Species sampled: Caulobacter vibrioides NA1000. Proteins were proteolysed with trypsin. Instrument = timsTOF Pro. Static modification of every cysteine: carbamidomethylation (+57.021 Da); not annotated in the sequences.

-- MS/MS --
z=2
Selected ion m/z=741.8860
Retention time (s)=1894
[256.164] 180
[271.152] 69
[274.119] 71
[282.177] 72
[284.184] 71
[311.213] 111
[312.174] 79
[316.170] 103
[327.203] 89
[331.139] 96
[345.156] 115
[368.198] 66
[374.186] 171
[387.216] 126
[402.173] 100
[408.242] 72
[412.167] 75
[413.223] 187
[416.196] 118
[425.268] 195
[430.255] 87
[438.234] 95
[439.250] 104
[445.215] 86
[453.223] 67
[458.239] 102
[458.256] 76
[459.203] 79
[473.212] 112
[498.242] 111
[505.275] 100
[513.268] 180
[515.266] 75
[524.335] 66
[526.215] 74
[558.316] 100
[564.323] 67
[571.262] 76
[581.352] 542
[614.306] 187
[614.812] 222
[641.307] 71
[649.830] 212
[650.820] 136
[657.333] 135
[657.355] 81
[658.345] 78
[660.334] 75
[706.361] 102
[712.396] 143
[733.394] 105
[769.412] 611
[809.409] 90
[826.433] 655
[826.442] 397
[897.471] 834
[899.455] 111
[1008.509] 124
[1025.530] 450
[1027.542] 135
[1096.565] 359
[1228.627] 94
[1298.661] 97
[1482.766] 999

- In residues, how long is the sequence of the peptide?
  The peptide is 15 residues long.

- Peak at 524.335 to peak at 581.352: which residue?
  It works out to 57.017, which fits glycine (G) (residue mass 57.021).

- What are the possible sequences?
  AIAMAQAGGMGVLHR (99%)

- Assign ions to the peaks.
  precursor (1482.766) | y9 (897.471) | y8 (826.433) | y7 (769.412) | y5 (581.352) | y10 (1025.530) | y11 (1096.565) | y12^2+i (614.812) | y13^2 (649.830) | y3 (425.268) | y12^2 (614.306) | b3 (256.164) | y10^2 (513.268) | y6 (712.396) | b7 (657.333) | y10-NH3 (1008.509) | int(GMGV) (345.156) | int(IAM) (316.170) | b5 (458.239) | y14^2 (706.361) | y13 (1298.661) | y8-NH3 (809.409) | y2 (312.174) | y3-NH3 (408.242) | int(AMA) (274.119) | y13-NH3^2 (641.307) | y5-NH3 (564.323) | y4 (524.335)

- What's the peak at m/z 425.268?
  The identity of the m/z 425.268 peak is y3: the last 3 residues (LHR), charge 1+.

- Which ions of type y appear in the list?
  y2, y3, y4, y5, y6, y7, y8, y9, y10, y11, y12, y13 and y14.

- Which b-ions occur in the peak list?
  b3, b5 and b7.

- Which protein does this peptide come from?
  Inosine-5'-monophosphate dehydrogenase (guaB, A0A0H3C768), residues 56 to 70.